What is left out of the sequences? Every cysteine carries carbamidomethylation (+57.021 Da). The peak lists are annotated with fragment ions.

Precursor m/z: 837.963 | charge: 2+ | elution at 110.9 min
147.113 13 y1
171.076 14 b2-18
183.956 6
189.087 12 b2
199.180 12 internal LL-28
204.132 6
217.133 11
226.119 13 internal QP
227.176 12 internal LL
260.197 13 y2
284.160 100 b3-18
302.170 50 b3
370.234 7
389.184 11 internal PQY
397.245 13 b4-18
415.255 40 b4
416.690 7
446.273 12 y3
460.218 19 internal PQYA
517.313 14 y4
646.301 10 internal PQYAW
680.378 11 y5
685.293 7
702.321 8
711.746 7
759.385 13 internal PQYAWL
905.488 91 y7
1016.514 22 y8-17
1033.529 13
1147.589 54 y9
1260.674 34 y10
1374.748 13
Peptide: STLLINQPQYAWLK - 0.99
Modifications: none; Theoretical neutral mass: 1673.9141 Da; Explained intensity: 87%; Cleavages seen: 10 of 13; Protein: Alpha-aminoadipic semialdehyde dehydrogenase (ALDH7A1, P49419); Position in protein: 30-43; Taxon: Homo sapiens

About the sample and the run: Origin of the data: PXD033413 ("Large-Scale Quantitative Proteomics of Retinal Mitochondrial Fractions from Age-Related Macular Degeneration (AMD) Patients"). Species: Homo sapiens. The sample: material: retinal pigment epithelium, organelle-enriched fraction; clinical group: no AMD (Minnesota Grading System stage 1). Proteins were proteolysed with trypsin. Instrument | Orbitrap Fusion Lumos.